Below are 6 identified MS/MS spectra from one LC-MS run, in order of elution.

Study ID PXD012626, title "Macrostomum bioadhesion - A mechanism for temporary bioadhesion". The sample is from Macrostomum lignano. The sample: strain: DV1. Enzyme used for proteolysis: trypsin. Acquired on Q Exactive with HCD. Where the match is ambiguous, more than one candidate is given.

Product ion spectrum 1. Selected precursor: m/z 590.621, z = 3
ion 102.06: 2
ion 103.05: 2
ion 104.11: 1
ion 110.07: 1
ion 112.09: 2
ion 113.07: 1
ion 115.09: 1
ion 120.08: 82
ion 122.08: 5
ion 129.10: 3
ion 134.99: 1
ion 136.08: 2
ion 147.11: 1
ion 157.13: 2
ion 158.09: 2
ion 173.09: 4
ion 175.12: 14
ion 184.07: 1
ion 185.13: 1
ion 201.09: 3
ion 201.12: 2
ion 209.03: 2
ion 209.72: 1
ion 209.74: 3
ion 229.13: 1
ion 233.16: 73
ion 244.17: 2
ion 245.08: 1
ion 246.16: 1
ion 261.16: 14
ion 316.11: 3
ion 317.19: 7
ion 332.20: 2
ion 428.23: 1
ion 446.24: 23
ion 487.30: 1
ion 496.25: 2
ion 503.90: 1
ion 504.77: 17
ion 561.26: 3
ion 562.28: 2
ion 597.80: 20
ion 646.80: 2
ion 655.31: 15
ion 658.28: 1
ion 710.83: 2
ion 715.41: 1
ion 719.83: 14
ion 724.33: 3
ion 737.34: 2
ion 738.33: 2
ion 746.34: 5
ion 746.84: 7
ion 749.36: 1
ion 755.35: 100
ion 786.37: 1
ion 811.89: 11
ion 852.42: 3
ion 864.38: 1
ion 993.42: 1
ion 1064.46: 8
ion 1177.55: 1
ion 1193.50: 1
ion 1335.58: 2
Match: FIAEDADRKYDEAAR
Match confidence: confident, 99%
Fragment annotation:
ion 102.06: 2 imm E
ion 103.05: 2 n/a
ion 104.11: 1 n/a
ion 110.07: 1 n/a
ion 112.09: 2 imm R-17
ion 113.07: 1 n/a
ion 115.09: 1 n/a
ion 120.08: 82 imm F
ion 122.08: 5 n/a
ion 129.10: 3 n/a
ion 134.99: 1 n/a
ion 136.08: 2 imm Y
ion 147.11: 1 n/a
ion 157.13: 2 int(IA-28)
ion 158.09: 2 y1-17
ion 173.09: 4 int(AE-28)
ion 175.12: 14 y1
ion 184.07: 1 n/a
ion 185.13: 1 int(IA)
ion 201.09: 3 int(AE)
ion 201.12: 2 n/a
ion 209.03: 2 n/a
ion 209.72: 1 n/a
ion 209.74: 3 n/a
ion 229.13: 1 y2-17
ion 233.16: 73 a2
ion 244.17: 2 n/a
ion 245.08: 1 int(ED)
ion 246.16: 1 y2
ion 261.16: 14 b2
ion 316.11: 3 int(AED)
ion 317.19: 7 y3
ion 332.20: 2 b3
ion 428.23: 1 y4-18
ion 446.24: 23 y4
ion 487.30: 1 n/a
ion 496.25: 2 y8-17^2
ion 503.90: 1 y13^3
ion 504.77: 17 y8^2
ion 561.26: 3 y5
ion 562.28: 2 y9^2
ion 597.80: 20 y10^2
ion 646.80: 2 y11-17^2
ion 655.31: 15 y11^2
ion 658.28: 1 n/a
ion 710.83: 2 y12-18^2
ion 715.41: 1 n/a
ion 719.83: 14 y12^2
ion 724.33: 3 y6
ion 737.34: 2 n/a
ion 738.33: 2 n/a
ion 746.34: 5 y13-18^2
ion 746.84: 7 y13-17^2
ion 749.36: 1 n/a
ion 755.35: 100 y13^2
ion 786.37: 1 n/a
ion 811.89: 11 y14^2
ion 852.42: 3 y7
ion 864.38: 1 n/a
ion 993.42: 1 n/a
ion 1064.46: 8 n/a
ion 1177.55: 1 y10-17
ion 1193.50: 1 n/a
ion 1335.58: 2 n/a

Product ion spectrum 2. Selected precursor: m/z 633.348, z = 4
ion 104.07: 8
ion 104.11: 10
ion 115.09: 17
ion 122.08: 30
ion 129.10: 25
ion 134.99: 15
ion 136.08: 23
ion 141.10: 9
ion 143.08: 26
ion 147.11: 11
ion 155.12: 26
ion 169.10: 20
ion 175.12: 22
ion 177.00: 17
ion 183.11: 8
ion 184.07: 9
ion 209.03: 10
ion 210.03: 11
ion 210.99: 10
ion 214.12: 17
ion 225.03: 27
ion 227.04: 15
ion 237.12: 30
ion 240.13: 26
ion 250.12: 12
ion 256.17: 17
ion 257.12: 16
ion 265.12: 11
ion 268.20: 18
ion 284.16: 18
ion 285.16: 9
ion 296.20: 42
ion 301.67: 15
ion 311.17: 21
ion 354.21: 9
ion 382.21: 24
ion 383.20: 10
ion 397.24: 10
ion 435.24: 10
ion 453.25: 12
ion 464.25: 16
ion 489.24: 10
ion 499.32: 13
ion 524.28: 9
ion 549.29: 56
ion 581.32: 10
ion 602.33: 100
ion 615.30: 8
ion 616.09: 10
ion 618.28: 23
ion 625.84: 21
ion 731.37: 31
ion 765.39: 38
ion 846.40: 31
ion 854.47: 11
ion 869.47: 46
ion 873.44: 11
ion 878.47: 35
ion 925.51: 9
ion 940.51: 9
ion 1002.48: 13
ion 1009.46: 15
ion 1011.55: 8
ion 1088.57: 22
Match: KLASVPSGGGAAAAAAPAAAAPPAAKEEK
Match confidence: probable, 90%
Fragment annotation:
ion 104.07: 8 n/a
ion 104.11: 10 n/a
ion 115.09: 17 n/a
ion 122.08: 30 n/a
ion 129.10: 25 y1-18
ion 134.99: 15 n/a
ion 136.08: 23 n/a
ion 141.10: 9 n/a
ion 143.08: 26 n/a
ion 147.11: 11 y1
ion 155.12: 26 n/a
ion 169.10: 20 n/a
ion 175.12: 22 n/a
ion 177.00: 17 n/a
ion 183.11: 8 n/a
ion 184.07: 9 n/a
ion 209.03: 10 n/a
ion 210.03: 11 n/a
ion 210.99: 10 n/a
ion 214.12: 17 n/a
ion 225.03: 27 n/a
ion 227.04: 15 n/a
ion 237.12: 30 n/a
ion 240.13: 26 n/a
ion 250.12: 12 n/a
ion 256.17: 17 n/a
ion 257.12: 16 n/a
ion 265.12: 11 n/a
ion 268.20: 18 n/a
ion 284.16: 18 n/a
ion 285.16: 9 n/a
ion 296.20: 42 b3-17
ion 301.67: 15 n/a
ion 311.17: 21 n/a
ion 354.21: 9 n/a
ion 382.21: 24 n/a
ion 383.20: 10 n/a
ion 397.24: 10 n/a
ion 435.24: 10 y8^2
ion 453.25: 12 n/a
ion 464.25: 16 n/a
ion 489.24: 10 n/a
ion 499.32: 13 b5
ion 524.28: 9 n/a
ion 549.29: 56 n/a
ion 581.32: 10 n/a
ion 602.33: 100 n/a
ion 615.30: 8 n/a
ion 616.09: 10 n/a
ion 618.28: 23 n/a
ion 625.84: 21 y13^2
ion 731.37: 31 n/a
ion 765.39: 38 n/a
ion 846.40: 31 n/a
ion 854.47: 11 b10
ion 869.47: 46 y8
ion 873.44: 11 n/a
ion 878.47: 35 n/a
ion 925.51: 9 b11
ion 940.51: 9 y9
ion 1002.48: 13 n/a
ion 1009.46: 15 n/a
ion 1011.55: 8 y10
ion 1088.57: 22 n/a

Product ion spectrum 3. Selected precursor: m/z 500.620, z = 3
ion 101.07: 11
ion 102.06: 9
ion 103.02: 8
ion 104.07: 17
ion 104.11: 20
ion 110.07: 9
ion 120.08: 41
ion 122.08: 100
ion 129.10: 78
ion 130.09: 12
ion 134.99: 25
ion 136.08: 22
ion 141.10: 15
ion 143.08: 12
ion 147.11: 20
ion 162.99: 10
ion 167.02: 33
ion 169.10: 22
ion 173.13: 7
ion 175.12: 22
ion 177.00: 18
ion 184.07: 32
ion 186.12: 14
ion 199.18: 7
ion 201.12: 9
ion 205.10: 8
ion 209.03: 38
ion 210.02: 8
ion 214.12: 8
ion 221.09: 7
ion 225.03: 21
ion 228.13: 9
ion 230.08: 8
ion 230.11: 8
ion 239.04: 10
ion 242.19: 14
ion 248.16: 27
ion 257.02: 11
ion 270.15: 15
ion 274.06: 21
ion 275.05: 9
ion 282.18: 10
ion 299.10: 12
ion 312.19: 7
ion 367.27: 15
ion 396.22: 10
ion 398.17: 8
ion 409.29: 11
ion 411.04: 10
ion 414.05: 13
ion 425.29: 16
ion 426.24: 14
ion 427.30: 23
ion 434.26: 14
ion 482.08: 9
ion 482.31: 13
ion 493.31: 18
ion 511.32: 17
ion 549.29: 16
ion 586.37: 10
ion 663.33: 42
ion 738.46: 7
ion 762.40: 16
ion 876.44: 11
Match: LKTPAINVNDSVTK
Match confidence: confident, 99%
Fragment annotation:
ion 101.07: 11 n/a
ion 102.06: 9 n/a
ion 103.02: 8 n/a
ion 104.07: 17 n/a
ion 104.11: 20 n/a
ion 110.07: 9 n/a
ion 120.08: 41 n/a
ion 122.08: 100 n/a
ion 129.10: 78 y1-18
ion 130.09: 12 y1-17
ion 134.99: 25 n/a
ion 136.08: 22 n/a
ion 141.10: 15 n/a
ion 143.08: 12 n/a
ion 147.11: 20 y1
ion 162.99: 10 n/a
ion 167.02: 33 n/a
ion 169.10: 22 n/a
ion 173.13: 7 n/a
ion 175.12: 22 n/a
ion 177.00: 18 n/a
ion 184.07: 32 n/a
ion 186.12: 14 n/a
ion 199.18: 7 n/a
ion 201.12: 9 n/a
ion 205.10: 8 n/a
ion 209.03: 38 n/a
ion 210.02: 8 n/a
ion 214.12: 8 n/a
ion 221.09: 7 n/a
ion 225.03: 21 n/a
ion 228.13: 9 n/a
ion 230.08: 8 n/a
ion 230.11: 8 n/a
ion 239.04: 10 n/a
ion 242.19: 14 b2
ion 248.16: 27 y2
ion 257.02: 11 n/a
ion 270.15: 15 n/a
ion 274.06: 21 n/a
ion 275.05: 9 n/a
ion 282.18: 10 n/a
ion 299.10: 12 n/a
ion 312.19: 7 n/a
ion 367.27: 15 n/a
ion 396.22: 10 n/a
ion 398.17: 8 n/a
ion 409.29: 11 n/a
ion 411.04: 10 n/a
ion 414.05: 13 n/a
ion 425.29: 16 n/a
ion 426.24: 14 n/a
ion 427.30: 23 n/a
ion 434.26: 14 y4
ion 482.08: 9 n/a
ion 482.31: 13 n/a
ion 493.31: 18 b5-18
ion 511.32: 17 b5
ion 549.29: 16 y5
ion 586.37: 10 n/a
ion 663.33: 42 y6
ion 738.46: 7 b7
ion 762.40: 16 y7
ion 876.44: 11 y8

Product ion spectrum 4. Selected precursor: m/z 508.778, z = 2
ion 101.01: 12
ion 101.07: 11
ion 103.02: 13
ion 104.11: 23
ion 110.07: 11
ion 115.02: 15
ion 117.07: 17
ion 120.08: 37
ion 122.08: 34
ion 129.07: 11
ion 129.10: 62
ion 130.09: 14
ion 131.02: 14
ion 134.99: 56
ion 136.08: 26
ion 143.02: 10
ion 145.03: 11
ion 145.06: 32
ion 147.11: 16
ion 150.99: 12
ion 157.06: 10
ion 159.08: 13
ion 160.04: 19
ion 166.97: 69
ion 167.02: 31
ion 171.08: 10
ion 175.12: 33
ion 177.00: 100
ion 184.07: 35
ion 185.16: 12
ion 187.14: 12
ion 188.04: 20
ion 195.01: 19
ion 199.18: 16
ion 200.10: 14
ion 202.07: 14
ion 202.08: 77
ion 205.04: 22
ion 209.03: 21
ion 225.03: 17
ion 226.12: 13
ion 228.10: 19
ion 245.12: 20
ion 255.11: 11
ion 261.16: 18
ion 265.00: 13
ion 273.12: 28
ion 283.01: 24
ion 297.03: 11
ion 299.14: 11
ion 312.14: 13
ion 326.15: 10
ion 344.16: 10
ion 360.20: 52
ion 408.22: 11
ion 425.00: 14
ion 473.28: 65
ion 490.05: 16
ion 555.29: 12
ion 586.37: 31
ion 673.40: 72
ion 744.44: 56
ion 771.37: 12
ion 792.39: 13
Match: SGGAASILGAGR
Match confidence: confident, 99%
Fragment annotation:
ion 101.01: 12 n/a
ion 101.07: 11 n/a
ion 103.02: 13 n/a
ion 104.11: 23 n/a
ion 110.07: 11 n/a
ion 115.02: 15 n/a
ion 117.07: 17 a2
ion 120.08: 37 n/a
ion 122.08: 34 n/a
ion 129.07: 11 n/a
ion 129.10: 62 n/a
ion 130.09: 14 n/a
ion 131.02: 14 n/a
ion 134.99: 56 n/a
ion 136.08: 26 n/a
ion 143.02: 10 n/a
ion 145.03: 11 n/a
ion 145.06: 32 b2
ion 147.11: 16 n/a
ion 150.99: 12 n/a
ion 157.06: 10 n/a
ion 159.08: 13 n/a
ion 160.04: 19 n/a
ion 166.97: 69 n/a
ion 167.02: 31 n/a
ion 171.08: 10 n/a
ion 175.12: 33 y1
ion 177.00: 100 n/a
ion 184.07: 35 b3-18
ion 185.16: 12 n/a
ion 187.14: 12 n/a
ion 188.04: 20 n/a
ion 195.01: 19 n/a
ion 199.18: 16 n/a
ion 200.10: 14 int(GAA)
ion 202.07: 14 n/a
ion 202.08: 77 b3
ion 205.04: 22 n/a
ion 209.03: 21 n/a
ion 225.03: 17 n/a
ion 226.12: 13 n/a
ion 228.10: 19 n/a
ion 245.12: 20 a4
ion 255.11: 11 b4-18
ion 261.16: 18 n/a
ion 265.00: 13 n/a
ion 273.12: 28 b4
ion 283.01: 24 n/a
ion 297.03: 11 n/a
ion 299.14: 11 n/a
ion 312.14: 13 n/a
ion 326.15: 10 b5-18
ion 344.16: 10 b5
ion 360.20: 52 y4
ion 408.22: 11 n/a
ion 425.00: 14 n/a
ion 473.28: 65 y5
ion 490.05: 16 n/a
ion 555.29: 12 n/a
ion 586.37: 31 y6
ion 673.40: 72 y7
ion 744.44: 56 y8
ion 771.37: 12 n/a
ion 792.39: 13 n/a

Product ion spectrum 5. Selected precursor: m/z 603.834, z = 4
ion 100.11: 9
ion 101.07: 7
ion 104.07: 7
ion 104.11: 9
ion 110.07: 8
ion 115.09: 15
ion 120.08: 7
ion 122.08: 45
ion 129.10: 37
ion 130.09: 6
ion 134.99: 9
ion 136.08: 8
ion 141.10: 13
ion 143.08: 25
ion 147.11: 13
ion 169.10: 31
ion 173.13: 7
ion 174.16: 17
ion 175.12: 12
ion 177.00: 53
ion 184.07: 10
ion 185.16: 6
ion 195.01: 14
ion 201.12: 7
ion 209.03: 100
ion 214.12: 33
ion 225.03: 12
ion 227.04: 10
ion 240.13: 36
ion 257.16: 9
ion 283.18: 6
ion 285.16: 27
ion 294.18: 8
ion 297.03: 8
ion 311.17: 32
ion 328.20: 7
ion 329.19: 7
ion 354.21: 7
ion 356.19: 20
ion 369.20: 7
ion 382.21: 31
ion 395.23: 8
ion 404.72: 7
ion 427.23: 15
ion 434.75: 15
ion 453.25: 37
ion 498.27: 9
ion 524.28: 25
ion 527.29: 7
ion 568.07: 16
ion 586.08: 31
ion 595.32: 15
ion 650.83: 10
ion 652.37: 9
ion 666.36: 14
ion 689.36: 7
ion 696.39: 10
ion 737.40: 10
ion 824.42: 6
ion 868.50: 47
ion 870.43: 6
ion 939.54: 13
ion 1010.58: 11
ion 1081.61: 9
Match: AAAAAAAPAAAAAAPAAAAAAPAAAASKPR
Match confidence: confident, 99%
Fragment annotation:
ion 100.11: 9 n/a
ion 101.07: 7 n/a
ion 104.07: 7 n/a
ion 104.11: 9 n/a
ion 110.07: 8 n/a
ion 115.09: 15 a2
ion 120.08: 7 n/a
ion 122.08: 45 n/a
ion 129.10: 37 n/a
ion 130.09: 6 n/a
ion 134.99: 9 n/a
ion 136.08: 8 n/a
ion 141.10: 13 n/a
ion 143.08: 25 b2
ion 147.11: 13 n/a
ion 169.10: 31 n/a
ion 173.13: 7 n/a
ion 174.16: 17 n/a
ion 175.12: 12 y1
ion 177.00: 53 n/a
ion 184.07: 10 n/a
ion 185.16: 6 n/a
ion 195.01: 14 n/a
ion 201.12: 7 n/a
ion 209.03: 100 n/a
ion 214.12: 33 b3
ion 225.03: 12 n/a
ion 227.04: 10 n/a
ion 240.13: 36 int(AAP)
ion 257.16: 9 a4
ion 283.18: 6 n/a
ion 285.16: 27 b4
ion 294.18: 8 n/a
ion 297.03: 8 n/a
ion 311.17: 32 int(AAAP)
ion 328.20: 7 a5
ion 329.19: 7 n/a
ion 354.21: 7 n/a
ion 356.19: 20 b5
ion 369.20: 7 n/a
ion 382.21: 31 int(PAAAA)
ion 395.23: 8 n/a
ion 404.72: 7 n/a
ion 427.23: 15 b6
ion 434.75: 15 y9^2
ion 453.25: 37 int(PAAAAA)
ion 498.27: 9 b7
ion 524.28: 25 n/a
ion 527.29: 7 n/a
ion 568.07: 16 n/a
ion 586.08: 31 y29^4
ion 595.32: 15 b8
ion 650.83: 10 n/a
ion 652.37: 9 n/a
ion 666.36: 14 b9
ion 689.36: 7 n/a
ion 696.39: 10 y16^2
ion 737.40: 10 b10
ion 824.42: 6 n/a
ion 868.50: 47 y9
ion 870.43: 6 n/a
ion 939.54: 13 y10
ion 1010.58: 11 y11
ion 1081.61: 9 y12

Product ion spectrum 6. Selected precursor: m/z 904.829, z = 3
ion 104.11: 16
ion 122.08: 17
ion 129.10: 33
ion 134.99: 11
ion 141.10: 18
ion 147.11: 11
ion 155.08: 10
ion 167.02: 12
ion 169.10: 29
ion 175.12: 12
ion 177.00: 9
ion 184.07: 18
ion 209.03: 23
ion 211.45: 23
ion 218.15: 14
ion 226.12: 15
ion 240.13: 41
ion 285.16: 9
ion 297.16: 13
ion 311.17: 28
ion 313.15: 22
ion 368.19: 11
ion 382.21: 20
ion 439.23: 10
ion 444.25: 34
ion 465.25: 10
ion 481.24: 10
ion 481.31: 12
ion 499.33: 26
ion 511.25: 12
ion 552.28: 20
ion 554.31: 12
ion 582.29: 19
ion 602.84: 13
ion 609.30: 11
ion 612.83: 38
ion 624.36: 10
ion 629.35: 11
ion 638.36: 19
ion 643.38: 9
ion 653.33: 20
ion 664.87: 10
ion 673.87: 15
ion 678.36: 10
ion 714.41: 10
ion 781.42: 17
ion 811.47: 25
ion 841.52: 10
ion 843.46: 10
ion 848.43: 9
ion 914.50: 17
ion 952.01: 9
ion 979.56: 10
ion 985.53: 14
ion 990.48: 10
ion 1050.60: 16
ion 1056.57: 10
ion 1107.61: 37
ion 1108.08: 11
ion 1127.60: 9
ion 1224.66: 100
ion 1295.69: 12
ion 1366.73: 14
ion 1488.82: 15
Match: KLASVPSGAPAAGPAAAAPAAAAEAAKPEAK
Match confidence: confident, 99%
Fragment annotation:
ion 104.11: 16 n/a
ion 122.08: 17 n/a
ion 129.10: 33 y1-18
ion 134.99: 11 n/a
ion 141.10: 18 int(AP-28)
ion 147.11: 11 y1
ion 155.08: 10 int(GP)
ion 167.02: 12 n/a
ion 169.10: 29 int(AP)
ion 175.12: 12 n/a
ion 177.00: 9 n/a
ion 184.07: 18 n/a
ion 209.03: 23 n/a
ion 211.45: 23 n/a
ion 218.15: 14 y2
ion 226.12: 15 int(GAP)
ion 240.13: 41 int(APA)
ion 285.16: 9 int(AAAA)
ion 297.16: 13 int(GAPA)
ion 311.17: 28 int(APAA)
ion 313.15: 22 int(PSGA)
ion 368.19: 11 n/a
ion 382.21: 20 int(PAAAA)
ion 439.23: 10 n/a
ion 444.25: 34 y4
ion 465.25: 10 int(PAAGPA)
ion 481.24: 10 int(PSGAPA)
ion 481.31: 12 b5-18
ion 499.33: 26 b5
ion 511.25: 12 int(PAAAAE)
ion 552.28: 20 n/a
ion 554.31: 12 b13^2
ion 582.29: 19 n/a
ion 602.84: 13 b14^2
ion 609.30: 11 n/a
ion 612.83: 38 y13^2
ion 624.36: 10 n/a
ion 629.35: 11 b15-18^2
ion 638.36: 19 b15^2
ion 643.38: 9 y6
ion 653.33: 20 n/a
ion 664.87: 10 b16-18^2
ion 673.87: 15 b16^2
ion 678.36: 10 n/a
ion 714.41: 10 y7
ion 781.42: 17 n/a
ion 811.47: 25 b9
ion 841.52: 10 n/a
ion 843.46: 10 y8
ion 848.43: 9 n/a
ion 914.50: 17 y9
ion 952.01: 9 n/a
ion 979.56: 10 b11
ion 985.53: 14 y10
ion 990.48: 10 n/a
ion 1050.60: 16 b12
ion 1056.57: 10 y11
ion 1107.61: 37 b13
ion 1108.08: 11 n/a
ion 1127.60: 9 y12
ion 1224.66: 100 y13
ion 1295.69: 12 y14
ion 1366.73: 14 y15
ion 1488.82: 15 b18